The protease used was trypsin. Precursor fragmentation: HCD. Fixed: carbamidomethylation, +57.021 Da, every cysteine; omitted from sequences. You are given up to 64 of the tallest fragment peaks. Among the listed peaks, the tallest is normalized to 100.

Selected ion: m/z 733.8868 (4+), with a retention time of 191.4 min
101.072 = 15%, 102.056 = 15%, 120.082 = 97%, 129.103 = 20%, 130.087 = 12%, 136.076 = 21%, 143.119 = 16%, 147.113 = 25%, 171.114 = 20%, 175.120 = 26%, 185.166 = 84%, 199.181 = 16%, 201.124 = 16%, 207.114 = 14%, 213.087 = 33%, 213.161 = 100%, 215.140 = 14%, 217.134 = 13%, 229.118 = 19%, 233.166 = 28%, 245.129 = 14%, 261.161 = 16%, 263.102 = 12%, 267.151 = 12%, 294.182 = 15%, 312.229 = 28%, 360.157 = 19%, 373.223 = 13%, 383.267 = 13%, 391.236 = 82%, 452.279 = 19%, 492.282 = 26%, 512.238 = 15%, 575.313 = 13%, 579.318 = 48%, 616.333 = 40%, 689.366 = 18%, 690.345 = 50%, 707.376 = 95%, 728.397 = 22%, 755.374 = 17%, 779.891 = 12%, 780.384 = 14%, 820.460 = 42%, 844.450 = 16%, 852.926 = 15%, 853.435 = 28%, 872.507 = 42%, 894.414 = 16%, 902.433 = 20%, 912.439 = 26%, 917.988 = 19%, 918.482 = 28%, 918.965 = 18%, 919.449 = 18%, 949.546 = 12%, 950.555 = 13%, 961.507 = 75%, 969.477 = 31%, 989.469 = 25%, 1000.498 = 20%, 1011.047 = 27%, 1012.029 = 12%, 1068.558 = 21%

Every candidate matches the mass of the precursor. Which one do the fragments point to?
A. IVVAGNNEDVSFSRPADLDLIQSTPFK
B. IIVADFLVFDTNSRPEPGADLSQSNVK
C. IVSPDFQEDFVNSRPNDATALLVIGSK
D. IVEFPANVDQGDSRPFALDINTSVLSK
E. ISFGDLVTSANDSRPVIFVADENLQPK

The answer is A.

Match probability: 0.99
What each peak is: {"Imm-Q": 101.072, "Imm-E": 102.056, "Imm-F": 120.082, "y1-H2O": 129.103, "y1-NH3": 130.087, "int(VA-CO)": 143.119, "y1": 147.113, "int(VA)": 171.114, "a2": 185.166, "int(DL-CO)": 201.124, "b2": 213.161, "int(PF-CO)": 217.134, "int(DL)": 229.118, "int(PF)": 245.129, "y2": 294.182, "b3": 312.229, "y3-H2O": 373.223, "b4": 383.267, "y3": 391.236, "y4": 492.282, "int(PADLD)": 512.238, "y5": 579.318, "y6-H2O": 689.366, "y6-NH3": 690.345, "y6": 707.376, "b8-NH3": 780.384, "y7": 820.460, "y15^2": 844.450, "b9": 912.439, "y16^2": 917.988, "y16^2+i": 918.482, "y17^2": 961.507, "b19^2": 1000.498, "y18^2": 1011.047, "y19^2": 1068.558}